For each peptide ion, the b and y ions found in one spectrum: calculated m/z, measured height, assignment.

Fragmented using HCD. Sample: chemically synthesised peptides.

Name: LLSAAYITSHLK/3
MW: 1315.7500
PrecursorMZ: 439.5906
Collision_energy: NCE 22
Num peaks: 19
147.11 2 y1
227.18 20 b2
260.20 2 y2
293.17 3 y5^2
314.21 1 b3
349.71 3 y6^2
397.26 2 y3
431.25 5 y7^2
456.28 2 b5
466.76 15 y8^2
484.29 7 y4
502.28 7 y9^2
545.80 100 y10^2
585.34 30 y5
602.34 28 y11^2
619.34 5 b6
698.42 19 y6
861.48 13 y7
932.52 8 y8

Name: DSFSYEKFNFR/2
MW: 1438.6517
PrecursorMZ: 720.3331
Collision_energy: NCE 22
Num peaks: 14
175.12 6 y1
322.19 30 y2
350.13 15 b3
436.23 16 y3
437.17 16 b4
502.25 13 y7^2
545.77 44 y8^2
583.30 41 y4
619.30 47 y9^2
662.82 100 y10^2
729.27 21 b6
840.44 37 y6
1003.50 32 y7
1090.53 24 y8

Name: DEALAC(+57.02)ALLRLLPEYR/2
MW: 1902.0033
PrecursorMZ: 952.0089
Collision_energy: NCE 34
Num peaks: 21
175.12 75 y1
245.08 39 b2
316.11 63 b3
338.18 75 y2
429.20 21 b4
500.24 9 b5
557.29 5 b10^2
564.28 54 y4
622.38 6 y10^2
677.36 15 y5
702.40 4 y11^2
731.30 7 b7
737.91 4 y12^2
790.45 16 y6
794.46 10 y13^2
829.97 44 y14^2
844.39 5 b8
894.50 100 y15^2
1113.57 8 b10
1339.74 13 b12
1565.84 5 b14

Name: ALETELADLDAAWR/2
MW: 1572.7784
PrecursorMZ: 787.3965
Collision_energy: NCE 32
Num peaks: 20
175.12 13 y1
185.13 48 b2
314.17 18 b3
361.20 11 y2
415.22 12 b4
432.24 10 y3
503.27 41 y4
544.26 12 b5
618.30 25 y5
657.35 5 b6
728.38 1 b7
731.38 39 y6
843.41 1 b8
846.41 63 y7
917.45 100 y8
1030.53 69 y9
1142.56 2 b11
1159.57 30 y10
1260.62 37 y11
1389.66 15 y12

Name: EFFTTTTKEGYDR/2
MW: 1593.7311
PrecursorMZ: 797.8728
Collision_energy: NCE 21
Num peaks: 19
175.12 49 y1
277.12 30 b2
290.15 5 y2
424.19 16 b3
510.23 34 y4
525.23 15 b4
586.28 37 y10^2
639.27 35 y5
659.82 100 y11^2
733.35 44 y12^2
767.37 35 y6
828.38 6 b7
868.42 35 y7
969.46 41 y8
1070.51 43 y9
1085.52 18 b9
1171.56 32 y10
1318.63 17 y11
1420.63 33 b12

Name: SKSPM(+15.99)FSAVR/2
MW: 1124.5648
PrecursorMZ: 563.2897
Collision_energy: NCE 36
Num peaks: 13
175.12 28 y1
216.13 100 b2
274.19 7 y2
303.17 44 b3
345.22 7 y3
363.68 2 y6^2
412.21 79 y7^2
432.26 25 y4
455.73 11 y8^2
579.32 54 y5
726.36 26 y6
823.41 72 y7
910.45 51 y8

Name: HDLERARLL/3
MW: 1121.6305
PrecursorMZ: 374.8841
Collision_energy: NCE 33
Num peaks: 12
132.10 16 y1
245.19 4 y2
253.09 33 b2
314.72 13 y5^2
326.16 4 b5^2
366.18 9 b3
379.24 33 y6^2
401.29 4 y3
435.78 53 y7^2
472.32 18 y4
493.29 100 y8^2
495.22 5 b4

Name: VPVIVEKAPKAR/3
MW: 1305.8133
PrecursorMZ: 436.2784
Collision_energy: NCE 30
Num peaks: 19
175.12 3 y1
197.13 46 b2
236.16 17 y4^2
271.67 10 y5^2
296.20 3 b3
335.72 13 y6^2
374.25 3 y3
400.24 14 y7^2
409.28 7 b4
449.78 36 y8^2
471.30 40 y4
506.32 100 y9^2
542.34 24 y5
555.85 63 y10^2
604.38 54 y11^2
670.44 13 y6
799.48 19 y7
898.55 13 y8
1011.63 3 y9

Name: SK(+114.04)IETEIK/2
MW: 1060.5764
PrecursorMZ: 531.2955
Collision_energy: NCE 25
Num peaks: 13
147.11 19 y1
260.20 21 y2
330.18 33 b2
389.24 5 y3
443.26 18 b3
487.78 9 y7^2
490.29 13 y4
572.30 6 b4
619.33 34 y5
673.35 3 b5
732.41 100 y6
802.39 19 b6
915.48 13 b7